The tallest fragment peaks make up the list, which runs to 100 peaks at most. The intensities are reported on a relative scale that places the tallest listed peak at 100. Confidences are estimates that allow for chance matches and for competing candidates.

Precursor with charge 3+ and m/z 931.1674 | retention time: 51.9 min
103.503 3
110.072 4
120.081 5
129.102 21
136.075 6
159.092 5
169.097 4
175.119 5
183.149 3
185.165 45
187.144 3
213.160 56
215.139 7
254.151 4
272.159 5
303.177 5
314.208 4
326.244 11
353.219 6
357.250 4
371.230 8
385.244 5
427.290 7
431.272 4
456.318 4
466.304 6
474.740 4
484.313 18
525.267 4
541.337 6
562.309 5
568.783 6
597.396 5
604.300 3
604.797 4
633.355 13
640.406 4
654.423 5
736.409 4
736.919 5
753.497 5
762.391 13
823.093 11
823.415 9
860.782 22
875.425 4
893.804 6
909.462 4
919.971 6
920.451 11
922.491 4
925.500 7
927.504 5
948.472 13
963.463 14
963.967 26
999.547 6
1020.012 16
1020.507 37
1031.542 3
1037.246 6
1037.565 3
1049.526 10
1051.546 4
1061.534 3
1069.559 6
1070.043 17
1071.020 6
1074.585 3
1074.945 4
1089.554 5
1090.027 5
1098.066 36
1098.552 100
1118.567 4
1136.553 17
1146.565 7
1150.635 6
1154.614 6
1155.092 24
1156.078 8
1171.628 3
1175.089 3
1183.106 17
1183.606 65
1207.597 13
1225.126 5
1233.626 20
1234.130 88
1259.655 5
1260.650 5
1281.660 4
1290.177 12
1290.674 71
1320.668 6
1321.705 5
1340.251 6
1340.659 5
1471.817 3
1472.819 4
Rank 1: IVITGIGVISPLGNDLASTWEAMKAGR, carrying a sodium ion in place of a proton (+21.982 Da) at an undetermined site [high]
Protein match: 3-oxoacyl-[acyl-carrier-protein] synthase 2 (Amuc_1327, B2UKM8)
Species: Akkermansia muciniphila
Ions assigned:
m/z 159.092: imm(W)
m/z 175.119: y1
m/z 185.165: a2
m/z 213.160: b2
m/z 254.151: internal-ITG-H2O
m/z 272.159: internal-ITG
m/z 303.177: y3
m/z 314.208: internal-VIT
m/z 326.244: b3
m/z 371.230: internal-VITG
m/z 385.244: internal-ITGI
m/z 427.290: b4
m/z 431.272: y4
m/z 456.318: a5
m/z 466.304: b5-H2O
m/z 474.740: y8++
m/z 484.313: b5
m/z 525.267: y9++
m/z 562.309: y5
m/z 568.783: y10++
m/z 597.396: b6
m/z 604.300: y11++
m/z 604.797: y11++ M+1
m/z 633.355: y6
m/z 654.423: b7
m/z 753.497: b8
m/z 762.391: y7
m/z 925.500: precursor-NH3+++
m/z 948.472: y8
m/z 963.463: y18++
m/z 963.967: y18++ M+1
m/z 1020.012: y19++
m/z 1020.507: y19++ M+1
m/z 1049.526: y9
m/z 1089.554: y21-NH3++
m/z 1098.066: y21++
m/z 1136.553: y10
m/z 1183.106: y23++
m/z 1207.597: y11
m/z 1225.126: y24-NH3++
m/z 1233.626: y24++
m/z 1281.660: y25-NH3++
m/z 1290.177: y25++
m/z 1320.668: y12
m/z 1471.817: b15
m/z 1472.819: b15 M+1

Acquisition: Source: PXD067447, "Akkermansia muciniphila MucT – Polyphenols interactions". This sample is of Akkermansia muciniphila ATCC BAA-835 origin. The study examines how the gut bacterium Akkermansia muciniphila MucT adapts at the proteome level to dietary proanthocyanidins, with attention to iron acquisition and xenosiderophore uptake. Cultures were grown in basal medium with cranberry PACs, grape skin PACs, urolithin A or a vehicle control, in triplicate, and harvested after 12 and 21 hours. The proteins underwent trypsin digestion. Run on Orbitrap Exploris 480, fragmented with HCD.